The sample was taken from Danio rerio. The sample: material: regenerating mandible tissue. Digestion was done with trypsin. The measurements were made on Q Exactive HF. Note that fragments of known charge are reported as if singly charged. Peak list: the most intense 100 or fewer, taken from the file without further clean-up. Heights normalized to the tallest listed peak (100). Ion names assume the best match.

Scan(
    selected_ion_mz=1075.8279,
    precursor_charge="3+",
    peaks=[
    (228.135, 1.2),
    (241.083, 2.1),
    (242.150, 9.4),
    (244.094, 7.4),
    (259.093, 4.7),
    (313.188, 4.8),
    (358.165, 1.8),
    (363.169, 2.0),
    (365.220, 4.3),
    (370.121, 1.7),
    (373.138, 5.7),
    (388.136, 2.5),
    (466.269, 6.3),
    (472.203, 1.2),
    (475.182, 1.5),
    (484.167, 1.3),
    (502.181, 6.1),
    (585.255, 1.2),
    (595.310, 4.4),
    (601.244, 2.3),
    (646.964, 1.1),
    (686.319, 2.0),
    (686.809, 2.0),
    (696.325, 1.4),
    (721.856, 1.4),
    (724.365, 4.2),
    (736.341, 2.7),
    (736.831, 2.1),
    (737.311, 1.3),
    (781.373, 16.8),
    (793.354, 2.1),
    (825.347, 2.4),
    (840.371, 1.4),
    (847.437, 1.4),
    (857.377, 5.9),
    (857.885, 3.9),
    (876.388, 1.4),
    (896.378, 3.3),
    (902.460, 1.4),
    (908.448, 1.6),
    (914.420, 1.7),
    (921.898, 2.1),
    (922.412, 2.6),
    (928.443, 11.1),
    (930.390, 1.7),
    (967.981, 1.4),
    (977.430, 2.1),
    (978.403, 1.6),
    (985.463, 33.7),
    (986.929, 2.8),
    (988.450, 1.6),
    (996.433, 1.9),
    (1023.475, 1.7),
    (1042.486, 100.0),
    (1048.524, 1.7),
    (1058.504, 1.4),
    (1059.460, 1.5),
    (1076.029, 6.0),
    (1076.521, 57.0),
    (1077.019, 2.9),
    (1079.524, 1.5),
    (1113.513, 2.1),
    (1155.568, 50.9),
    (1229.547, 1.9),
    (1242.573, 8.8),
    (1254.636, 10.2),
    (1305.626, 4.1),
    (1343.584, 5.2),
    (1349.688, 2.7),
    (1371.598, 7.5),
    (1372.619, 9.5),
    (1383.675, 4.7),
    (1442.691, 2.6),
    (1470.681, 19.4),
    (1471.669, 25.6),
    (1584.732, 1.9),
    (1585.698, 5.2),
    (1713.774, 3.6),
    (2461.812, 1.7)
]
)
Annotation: 365.220: y(3), 466.269: y(4), 595.310: y(5), 724.365: y(6), 781.373: y(7), 928.443: y(8), 985.463: y(9), 1042.486: y(10), 1155.568: y(11), 1254.636: y(12), 1383.675: y(13), 242.150: b(2), 313.188: b(3), 847.437: b(7), 1113.513: b(9), 1242.573: b(10), 1371.598: b(11), 686.319: b(11)^2, 1470.681: b(12), 1584.732: b(13), 1713.774: b(14), 857.377: b(14)^2, 921.898: b(15)^2, 977.430: b(16)-H2O^2, 1442.691: a(12), 228.135: int(LGG), 241.083: int(EE-H2O), 244.094: int(NE), 259.093: int(EE), 363.169: int(QAY), 373.138: int(NEE), 388.136: int(EEE), 472.203: int(EEVN), 502.181: int(NEEE), 857.885: b(14)^2 iso1
Best match: LQAYLEEHEEEVNEEEVLGGFGEETFAK
Assignment confidence: 0.99
Modified residues: none
Elemental formula: C142H209N33O53
Monoisotopic mass: 3224.4673 Da
Intensity explained: 66%
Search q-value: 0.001
Measured neutral mass: 3224.462 Da